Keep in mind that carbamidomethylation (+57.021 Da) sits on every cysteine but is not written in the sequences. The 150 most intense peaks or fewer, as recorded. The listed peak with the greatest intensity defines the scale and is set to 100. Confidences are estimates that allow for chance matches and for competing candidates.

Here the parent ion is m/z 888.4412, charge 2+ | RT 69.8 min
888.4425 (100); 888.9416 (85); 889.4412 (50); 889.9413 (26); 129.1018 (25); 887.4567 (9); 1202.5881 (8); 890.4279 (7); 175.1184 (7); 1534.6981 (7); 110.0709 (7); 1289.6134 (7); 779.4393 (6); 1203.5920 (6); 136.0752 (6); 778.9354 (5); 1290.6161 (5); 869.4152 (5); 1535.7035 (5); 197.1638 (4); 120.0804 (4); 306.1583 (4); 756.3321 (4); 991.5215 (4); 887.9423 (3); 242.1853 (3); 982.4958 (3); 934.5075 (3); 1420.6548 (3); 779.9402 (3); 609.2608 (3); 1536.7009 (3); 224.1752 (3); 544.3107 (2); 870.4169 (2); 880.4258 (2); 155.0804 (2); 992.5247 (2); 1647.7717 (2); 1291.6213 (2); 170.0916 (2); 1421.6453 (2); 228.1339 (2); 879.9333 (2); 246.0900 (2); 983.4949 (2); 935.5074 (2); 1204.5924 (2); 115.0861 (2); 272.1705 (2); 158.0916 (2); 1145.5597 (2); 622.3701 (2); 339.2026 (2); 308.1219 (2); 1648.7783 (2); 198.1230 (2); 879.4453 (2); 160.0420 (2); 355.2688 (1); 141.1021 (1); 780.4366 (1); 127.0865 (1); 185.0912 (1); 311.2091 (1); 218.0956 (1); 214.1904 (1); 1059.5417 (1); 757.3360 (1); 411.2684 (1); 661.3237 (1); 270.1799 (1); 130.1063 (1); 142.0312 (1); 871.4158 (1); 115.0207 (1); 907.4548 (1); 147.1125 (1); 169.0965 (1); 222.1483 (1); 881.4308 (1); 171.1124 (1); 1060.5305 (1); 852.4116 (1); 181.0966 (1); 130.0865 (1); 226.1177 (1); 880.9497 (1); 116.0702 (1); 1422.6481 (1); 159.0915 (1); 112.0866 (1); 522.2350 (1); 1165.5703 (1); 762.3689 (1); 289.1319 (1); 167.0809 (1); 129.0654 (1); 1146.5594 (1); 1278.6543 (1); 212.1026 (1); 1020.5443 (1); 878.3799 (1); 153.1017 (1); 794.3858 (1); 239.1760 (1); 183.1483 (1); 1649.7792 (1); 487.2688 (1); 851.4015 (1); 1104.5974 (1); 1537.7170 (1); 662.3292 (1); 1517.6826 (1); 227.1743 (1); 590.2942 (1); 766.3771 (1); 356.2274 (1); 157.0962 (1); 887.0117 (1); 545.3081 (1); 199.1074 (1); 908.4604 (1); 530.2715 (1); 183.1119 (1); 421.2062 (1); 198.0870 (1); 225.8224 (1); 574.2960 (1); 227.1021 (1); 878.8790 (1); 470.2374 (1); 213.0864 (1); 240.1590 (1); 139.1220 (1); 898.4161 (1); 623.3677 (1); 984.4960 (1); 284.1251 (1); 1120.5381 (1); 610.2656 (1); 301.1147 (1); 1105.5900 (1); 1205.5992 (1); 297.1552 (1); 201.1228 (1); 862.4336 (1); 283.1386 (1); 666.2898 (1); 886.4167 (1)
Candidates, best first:
#1 KINMSGYILFSSEMR (prob. 99%)
PTMs: none | Explained intensity: 70% | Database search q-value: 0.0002 | Protein match: Protein polybromo-1 (PBRM1, Q86U86) | Protein positions: 1380-1394 | Order taken from the database: S12-E13
Ion assignments: immonium R-NH3 = 112.0866, immonium F = 120.0804, immonium Y = 136.0752, y1-NH3 = 158.0916, y1 = 175.1184, a2 = 214.1904, internal NM-CO = 218.0956, b2-H2O = 224.1752, internal IL = 227.1743, internal IN = 228.1339, b2 = 242.1853, internal NM = 246.0900, y2-NH3 = 289.1319, y2 = 306.1583, internal SGY = 308.1219, b3-NH3 = 339.2026, b3 = 356.2274, internal SGYI = 421.2062, b4-NH3 = 470.2374, b4 = 487.2688, y4 = 522.2350, b5 = 574.2960, y5 = 609.2608, y5+i = 610.2656, y6 = 756.3321, y6+i = 757.3360, b7 = 794.3858, y7-H2O = 851.4015, y7 = 869.4152, y7+i = 870.4169, y7+2i = 871.4158, precursor-H2O^2 = 879.4453, precursor-NH3^2 = 879.9333, precursor^2 = 888.4425, precursor^2+i = 888.9416, precursor^2+2i = 889.4412, precursor^2+3i = 889.9413, y8 = 982.4958, y8+i = 983.4949, y8+2i = 984.4960, b9 = 1020.5443, y9 = 1145.5597, y9+i = 1146.5594, y10 = 1202.5881, y10+i = 1203.5920, y10+2i = 1204.5924, y10+3i = 1205.5992, y11 = 1289.6134, y11+i = 1290.6161, y11+2i = 1291.6213, y12 = 1420.6548, y13-NH3 = 1517.6826, y13 = 1534.6981, y13+i = 1535.7035, y13+2i = 1536.7009, y13+3i = 1537.7170, y14 = 1647.7717, y14+i = 1648.7783, y14+2i = 1649.7792

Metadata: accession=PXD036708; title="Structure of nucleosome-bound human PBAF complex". Material from Homo sapiens was analysed. Sample details: strain: Expi293F; material: purified recombinant PBAF complex bound to acetylated nucleosome; treatment: DSS cross-linking with ADP-BeF3. The digestion used trypsin. The mass spectrometer used was Q Exactive, with HCD as the fragmentation method.